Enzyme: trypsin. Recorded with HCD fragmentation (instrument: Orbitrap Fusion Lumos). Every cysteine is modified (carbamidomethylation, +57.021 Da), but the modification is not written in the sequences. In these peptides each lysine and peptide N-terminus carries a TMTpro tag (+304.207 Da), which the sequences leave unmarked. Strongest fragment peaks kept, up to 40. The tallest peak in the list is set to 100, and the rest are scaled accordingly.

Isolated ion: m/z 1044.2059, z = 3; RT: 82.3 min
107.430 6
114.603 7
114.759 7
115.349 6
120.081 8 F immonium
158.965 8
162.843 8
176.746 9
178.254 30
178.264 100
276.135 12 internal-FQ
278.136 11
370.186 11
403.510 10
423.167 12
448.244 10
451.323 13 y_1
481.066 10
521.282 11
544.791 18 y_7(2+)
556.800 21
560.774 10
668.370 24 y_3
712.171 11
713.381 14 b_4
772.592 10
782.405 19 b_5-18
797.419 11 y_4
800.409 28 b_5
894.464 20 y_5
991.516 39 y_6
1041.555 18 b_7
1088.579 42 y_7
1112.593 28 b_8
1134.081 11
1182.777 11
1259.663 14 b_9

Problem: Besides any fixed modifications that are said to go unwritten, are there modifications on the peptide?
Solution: No modification to report.

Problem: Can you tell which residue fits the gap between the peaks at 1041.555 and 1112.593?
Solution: gap=71.038; residue=alanine (A); residue mass=71.037

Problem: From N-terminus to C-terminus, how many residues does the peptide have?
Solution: Length: 23 residues.

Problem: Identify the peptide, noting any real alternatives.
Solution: SYSASIQAFQQIAVDEPPPEGCK [very strong]

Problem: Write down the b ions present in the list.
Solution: b4, b5, b7, b8 and b9.

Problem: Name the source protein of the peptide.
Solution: UDP-glucose:glycoprotein glucosyltransferase 1 (Uggt1, Q6P5E4), residues 126 to 148.

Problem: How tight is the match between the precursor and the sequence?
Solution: Theoretical m/z = 1044.2052, thus error = +0.7 ppm.